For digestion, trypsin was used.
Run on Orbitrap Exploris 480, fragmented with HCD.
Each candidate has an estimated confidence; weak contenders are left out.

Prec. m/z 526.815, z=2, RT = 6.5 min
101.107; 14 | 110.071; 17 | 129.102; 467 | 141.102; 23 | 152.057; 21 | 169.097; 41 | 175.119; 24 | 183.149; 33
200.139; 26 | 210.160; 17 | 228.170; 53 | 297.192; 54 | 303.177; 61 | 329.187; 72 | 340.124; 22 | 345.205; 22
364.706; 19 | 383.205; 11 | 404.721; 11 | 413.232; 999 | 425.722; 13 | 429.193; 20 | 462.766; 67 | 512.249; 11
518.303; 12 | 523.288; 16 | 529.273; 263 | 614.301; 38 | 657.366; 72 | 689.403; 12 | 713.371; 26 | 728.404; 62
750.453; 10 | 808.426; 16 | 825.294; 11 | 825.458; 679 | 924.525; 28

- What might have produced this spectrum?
  KVPAKPEQR
Chance of being right: 99%

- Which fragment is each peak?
  101.107 (a1+), 141.102 (internal PA-CO), 169.097 (internal PA), 175.119 (y1+), 200.139 (internal AK), 210.160 (b2-H2O+), 228.170 (b2+), 297.192 (internal PAK), 303.177 (y2+), 329.187 (y5++), 364.706 (y6++), 404.721 (y7-NH3++), 413.232 (y7++), 462.766 (y8++), 512.249 (y4-NH3+), 518.303 (p-NH3++), 523.288 (internal PAKPE), 529.273 (y4+), 657.366 (y5+), 728.404 (y6+), 750.453 (b7+), 808.426 (y7-NH3+), 825.458 (y7+), 924.525 (y8+)

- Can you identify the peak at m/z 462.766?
  The signal at m/z 462.766 corresponds to y8++, namely the last 8 residues (VPAKPEQR), charge 2+.

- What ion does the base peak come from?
  The identity of the m/z 413.232 peak is y7++: the last 7 residues (PAKPEQR), charge 2+.

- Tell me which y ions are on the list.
  y1, y2, y4, y5, y6, y7 and y8.

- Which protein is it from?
  Pyrophosphate--fructose 6-phosphate 1-phosphotransferase (pfp, B2UM45), residues 406 to 414.